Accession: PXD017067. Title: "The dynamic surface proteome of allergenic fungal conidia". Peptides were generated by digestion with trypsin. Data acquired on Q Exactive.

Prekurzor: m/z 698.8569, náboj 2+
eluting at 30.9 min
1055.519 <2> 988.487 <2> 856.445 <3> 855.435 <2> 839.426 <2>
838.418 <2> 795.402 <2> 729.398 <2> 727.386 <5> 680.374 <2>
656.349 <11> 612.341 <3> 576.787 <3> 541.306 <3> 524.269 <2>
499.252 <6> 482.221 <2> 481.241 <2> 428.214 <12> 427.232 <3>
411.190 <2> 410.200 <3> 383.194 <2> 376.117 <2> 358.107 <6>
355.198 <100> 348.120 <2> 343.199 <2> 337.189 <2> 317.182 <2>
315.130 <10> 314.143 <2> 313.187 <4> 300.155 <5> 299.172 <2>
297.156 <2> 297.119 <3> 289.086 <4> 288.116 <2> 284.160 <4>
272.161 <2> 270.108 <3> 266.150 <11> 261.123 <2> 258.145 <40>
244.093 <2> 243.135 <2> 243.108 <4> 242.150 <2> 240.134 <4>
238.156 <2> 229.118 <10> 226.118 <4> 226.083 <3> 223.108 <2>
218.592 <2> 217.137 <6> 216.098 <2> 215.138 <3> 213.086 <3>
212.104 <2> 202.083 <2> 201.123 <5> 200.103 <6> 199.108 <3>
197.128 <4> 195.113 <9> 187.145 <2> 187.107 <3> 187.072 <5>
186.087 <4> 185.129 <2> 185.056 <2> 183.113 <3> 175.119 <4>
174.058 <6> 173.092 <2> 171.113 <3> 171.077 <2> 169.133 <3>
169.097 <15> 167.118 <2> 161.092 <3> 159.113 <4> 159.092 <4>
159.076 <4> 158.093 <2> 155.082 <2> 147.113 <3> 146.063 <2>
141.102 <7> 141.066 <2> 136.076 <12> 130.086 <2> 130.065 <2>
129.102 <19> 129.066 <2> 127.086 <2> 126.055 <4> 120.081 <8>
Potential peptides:
1. IDAQLANQSTPPAA (confidence 0.98)
PTMs: none
Formula: C59H97N17O22
Theoretical neutral mass: 1395.6994 Da
Error: -0.1 ppm
Intensity explained: 44%
Backbone bonds with an ion: 7 of 13
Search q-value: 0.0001
Termini: one end was not made by the enzyme
Identified fragments: 355.198: y4, 258.145: y3, 428.214: b4, 266.150: PPA internal, 229.118: b2, 315.130: DAQ internal, 201.123: a2, 300.155: b3, 240.134: y3-H2O, 313.187: AQL internal, 410.200: b4-H2O, 161.092: y2, 427.232: QLAN internal, 612.341: b6, 337.189: y4-H2O, 299.172: LAN internal, 272.161: a3, 383.194: STPP internal, 411.190: b4-NH3, 524.269: b5-NH3